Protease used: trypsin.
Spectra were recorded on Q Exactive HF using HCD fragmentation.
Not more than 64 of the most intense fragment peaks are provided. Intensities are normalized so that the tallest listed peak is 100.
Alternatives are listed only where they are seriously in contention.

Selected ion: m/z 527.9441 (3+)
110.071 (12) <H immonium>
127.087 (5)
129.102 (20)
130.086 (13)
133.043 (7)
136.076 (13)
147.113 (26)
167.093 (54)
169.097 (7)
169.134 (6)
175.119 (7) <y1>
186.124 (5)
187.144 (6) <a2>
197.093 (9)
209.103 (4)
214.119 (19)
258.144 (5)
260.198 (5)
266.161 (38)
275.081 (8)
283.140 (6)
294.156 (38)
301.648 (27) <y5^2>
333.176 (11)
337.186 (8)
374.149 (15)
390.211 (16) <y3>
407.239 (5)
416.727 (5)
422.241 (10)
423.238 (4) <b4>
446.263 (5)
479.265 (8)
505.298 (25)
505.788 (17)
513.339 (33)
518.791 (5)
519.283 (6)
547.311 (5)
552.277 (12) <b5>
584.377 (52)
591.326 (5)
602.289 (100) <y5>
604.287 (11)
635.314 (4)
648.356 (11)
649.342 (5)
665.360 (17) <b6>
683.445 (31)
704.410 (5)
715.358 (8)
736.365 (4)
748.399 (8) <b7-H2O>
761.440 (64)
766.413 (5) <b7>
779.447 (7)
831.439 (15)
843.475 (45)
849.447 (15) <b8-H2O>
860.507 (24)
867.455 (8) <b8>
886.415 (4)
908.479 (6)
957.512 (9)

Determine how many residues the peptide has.
Peptide length = 14 residues.

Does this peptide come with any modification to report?
None to report.

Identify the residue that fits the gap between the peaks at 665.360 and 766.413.
Difference 101.053, in line with threonine (T) (residue mass 101.048).

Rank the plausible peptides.
LTHAEITTLPDNTR
Confidence: 0.99
Alternative assignments: none in contention
Apparently also in the isolation window: VNC[Carbamidomethyl]VAPGVIK (2+), giving 147.113: y1; 214.119: b2; 260.198: y2; 374.149: b3; 513.339: y5; 584.377: y6; 683.445: y7; 843.475: y8; 957.512: y9